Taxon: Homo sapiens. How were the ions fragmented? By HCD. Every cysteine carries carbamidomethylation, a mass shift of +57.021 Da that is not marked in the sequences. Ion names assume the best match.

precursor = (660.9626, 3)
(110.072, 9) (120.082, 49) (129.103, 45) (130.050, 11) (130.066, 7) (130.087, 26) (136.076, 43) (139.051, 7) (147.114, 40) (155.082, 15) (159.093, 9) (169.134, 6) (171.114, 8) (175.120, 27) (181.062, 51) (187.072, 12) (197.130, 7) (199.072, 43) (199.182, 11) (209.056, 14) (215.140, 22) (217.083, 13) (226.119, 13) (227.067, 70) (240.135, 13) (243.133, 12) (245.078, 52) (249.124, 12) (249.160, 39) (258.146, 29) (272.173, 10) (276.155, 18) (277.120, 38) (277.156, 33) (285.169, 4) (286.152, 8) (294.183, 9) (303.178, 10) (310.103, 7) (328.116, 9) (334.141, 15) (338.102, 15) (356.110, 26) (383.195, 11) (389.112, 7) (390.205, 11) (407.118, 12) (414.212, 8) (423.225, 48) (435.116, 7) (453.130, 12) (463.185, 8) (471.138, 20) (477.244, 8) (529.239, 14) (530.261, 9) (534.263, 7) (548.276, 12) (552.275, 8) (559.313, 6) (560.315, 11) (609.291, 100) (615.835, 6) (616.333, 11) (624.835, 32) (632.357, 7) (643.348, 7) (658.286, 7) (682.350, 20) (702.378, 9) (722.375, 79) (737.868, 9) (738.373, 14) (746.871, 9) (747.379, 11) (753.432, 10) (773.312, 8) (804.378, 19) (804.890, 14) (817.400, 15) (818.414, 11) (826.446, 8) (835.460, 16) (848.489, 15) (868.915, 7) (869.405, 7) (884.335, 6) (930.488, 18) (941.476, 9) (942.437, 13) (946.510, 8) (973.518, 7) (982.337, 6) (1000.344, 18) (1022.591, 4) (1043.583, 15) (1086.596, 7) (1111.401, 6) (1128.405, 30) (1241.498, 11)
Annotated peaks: imm F at 120.08, y1-H2O at 129.10, y1-NH3 at 130.09, y1 at 147.11, int(LG) at 171.11, int(GE) at 187.07, a2 at 217.08, b2-H2O at 227.07, b2 at 245.08, int(EF-CO) at 249.12, y2-H2O at 258.15, y2 at 276.16, int(EF) at 277.12, int(RQ) at 285.17, int(ER) at 286.15, int(GEF) at 334.14, b3-H2O at 356.11, int(ERQ) at 414.21, y3 at 423.23, int(GEFE) at 463.19, b4-H2O at 471.14, int(DERQ) at 529.24, y4-H2O at 534.26, y4 at 552.28, y9^2+ at 560.32, y5 at 609.29, y10-H2O^2+ at 615.84, y10^2+ at 624.84, y11^2+ at 682.35, y6 at 722.38, y12-H2O^2+ at 737.87, y12-H2O^2+ isotope at 738.37, y12^2+ at 746.87, y12^2+ isotope at 747.38, y13^2+ at 804.38, y7 at 835.46, b9-H2O at 1128.41, b10-H2O at 1241.50
Candidates:
* EDEDEDERQLLGEFEK (high, 99%)
Calculated monoisotopic mass: 1979.8596 Da; Mass error: +3.2 ppm; Intensity explained: 54%; Species: Homo sapiens; Observed mass: 1979.866 Da